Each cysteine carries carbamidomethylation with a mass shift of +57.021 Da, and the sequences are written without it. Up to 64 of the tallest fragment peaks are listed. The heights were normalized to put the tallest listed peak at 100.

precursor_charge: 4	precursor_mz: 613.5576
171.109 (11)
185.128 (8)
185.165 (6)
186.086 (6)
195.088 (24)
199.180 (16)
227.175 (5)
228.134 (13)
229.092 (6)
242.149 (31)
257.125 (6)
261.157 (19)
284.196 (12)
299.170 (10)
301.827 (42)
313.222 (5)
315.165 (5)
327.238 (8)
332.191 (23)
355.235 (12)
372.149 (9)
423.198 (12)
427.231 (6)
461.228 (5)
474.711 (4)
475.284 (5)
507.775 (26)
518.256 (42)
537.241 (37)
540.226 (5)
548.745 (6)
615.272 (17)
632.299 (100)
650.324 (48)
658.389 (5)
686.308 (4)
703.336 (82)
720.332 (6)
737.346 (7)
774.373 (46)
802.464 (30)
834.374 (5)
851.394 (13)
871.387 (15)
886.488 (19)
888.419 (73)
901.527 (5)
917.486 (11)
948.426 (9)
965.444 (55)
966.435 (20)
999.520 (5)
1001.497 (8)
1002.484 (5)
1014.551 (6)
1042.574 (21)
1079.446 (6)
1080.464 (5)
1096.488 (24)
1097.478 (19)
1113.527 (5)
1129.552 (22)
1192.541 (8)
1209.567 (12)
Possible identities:
  GHLDNISNNMLIGAINAANGEANK 99%
Elemental formula: C101H167N33O36S | Theoretical neutral mass: 2450.1972 Da | Precursor error: +1.7 ppm | Share of listed intensity explained: 77% | Bond coverage: 19 of 23 | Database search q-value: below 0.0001 | Protein match: Aconitate hydratase, mitochondrial (SMACR_03518, A0A8S9A201) | Position in protein: 575-598 | Taxon: Sordaria macrospora | Measured neutral mass: 2450.201 Da
Peaks accounted for:
internal AI 185.128
internal NA 186.086
b2 195.088
internal LI-CO 199.180
internal LI 227.175
internal NI 228.134
internal NN 229.092
internal IGA 242.149
internal NAA 257.125
y2 261.157
internal LIG 284.196
internal AIN 299.170
y3-NH3 315.165
y3 332.191
internal LIGA 355.235
internal ANGE 372.149
b4 423.198
y4 461.228
b9-NH3 2+ 474.711
y5 518.256
b5 537.241
b10-NH3 2+ 540.226
b10 2+ 548.745
y6-NH3 615.272
y6 632.299
b6 650.324
y7-NH3 686.308
y7 703.336
b7-NH3 720.332
b7 737.346
y8 774.373
b8-NH3 834.374
b8 851.394
y9-NH3 871.387
y9 888.419
b9-NH3 948.426
b9 965.444
y10 1001.497
b10-NH3 1079.446
b10 1096.488
y12 1129.552
b11-NH3 1192.541
b11 1209.567

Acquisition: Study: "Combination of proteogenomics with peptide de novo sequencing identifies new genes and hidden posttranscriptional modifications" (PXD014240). The sample is from Sordaria macrospora. Cleavage enzyme: trypsin.